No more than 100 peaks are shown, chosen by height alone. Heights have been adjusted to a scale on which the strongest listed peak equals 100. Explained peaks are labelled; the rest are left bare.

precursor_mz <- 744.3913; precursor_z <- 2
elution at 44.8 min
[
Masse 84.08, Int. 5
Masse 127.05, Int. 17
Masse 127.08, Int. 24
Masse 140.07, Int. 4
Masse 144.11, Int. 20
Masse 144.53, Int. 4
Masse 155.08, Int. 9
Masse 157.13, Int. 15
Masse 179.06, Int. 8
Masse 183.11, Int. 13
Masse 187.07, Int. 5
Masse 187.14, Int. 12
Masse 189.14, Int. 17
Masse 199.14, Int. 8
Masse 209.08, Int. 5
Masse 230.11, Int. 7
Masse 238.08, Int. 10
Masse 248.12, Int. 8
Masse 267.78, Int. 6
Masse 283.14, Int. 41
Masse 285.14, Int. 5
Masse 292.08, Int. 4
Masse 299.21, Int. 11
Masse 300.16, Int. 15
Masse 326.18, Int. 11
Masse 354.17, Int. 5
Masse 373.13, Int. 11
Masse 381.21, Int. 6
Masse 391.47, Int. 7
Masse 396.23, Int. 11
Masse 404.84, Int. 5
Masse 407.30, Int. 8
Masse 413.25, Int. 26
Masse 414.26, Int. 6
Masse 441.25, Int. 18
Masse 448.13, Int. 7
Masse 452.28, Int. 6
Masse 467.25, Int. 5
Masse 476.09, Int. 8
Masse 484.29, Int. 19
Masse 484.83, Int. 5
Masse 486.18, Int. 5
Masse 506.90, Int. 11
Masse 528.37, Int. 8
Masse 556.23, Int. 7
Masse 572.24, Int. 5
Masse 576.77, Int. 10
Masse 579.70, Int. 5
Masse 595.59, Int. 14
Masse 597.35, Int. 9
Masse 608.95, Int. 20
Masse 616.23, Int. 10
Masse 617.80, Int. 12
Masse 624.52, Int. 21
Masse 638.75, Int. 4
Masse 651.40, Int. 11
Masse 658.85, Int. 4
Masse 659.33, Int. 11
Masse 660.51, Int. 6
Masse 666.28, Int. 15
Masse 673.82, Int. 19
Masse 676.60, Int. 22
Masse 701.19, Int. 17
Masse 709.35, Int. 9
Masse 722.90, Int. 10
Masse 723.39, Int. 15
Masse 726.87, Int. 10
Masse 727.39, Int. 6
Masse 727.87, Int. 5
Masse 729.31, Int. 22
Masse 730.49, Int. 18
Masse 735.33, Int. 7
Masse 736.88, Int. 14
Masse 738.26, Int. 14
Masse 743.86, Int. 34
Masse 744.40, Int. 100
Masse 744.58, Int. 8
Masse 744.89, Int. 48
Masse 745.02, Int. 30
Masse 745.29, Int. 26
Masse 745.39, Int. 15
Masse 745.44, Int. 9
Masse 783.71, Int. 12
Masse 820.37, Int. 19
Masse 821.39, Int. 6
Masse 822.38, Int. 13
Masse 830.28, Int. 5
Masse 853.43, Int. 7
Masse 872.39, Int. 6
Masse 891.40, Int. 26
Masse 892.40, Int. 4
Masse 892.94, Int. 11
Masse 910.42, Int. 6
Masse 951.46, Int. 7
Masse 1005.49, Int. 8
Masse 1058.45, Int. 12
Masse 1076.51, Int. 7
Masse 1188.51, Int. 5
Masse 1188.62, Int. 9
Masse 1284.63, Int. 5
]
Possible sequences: no confident match
Measured neutral mass: 1486.768 Da

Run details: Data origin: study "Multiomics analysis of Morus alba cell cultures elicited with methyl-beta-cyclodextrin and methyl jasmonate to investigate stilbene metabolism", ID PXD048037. Species: Morus alba. Sample details: material: suspension culture cells; extract: total protein, phenol extraction, tryptic digest. Cleaved with trypsin. Instrument: 6550 iFunnel Q-TOF LC/MS (fragmentation by CID).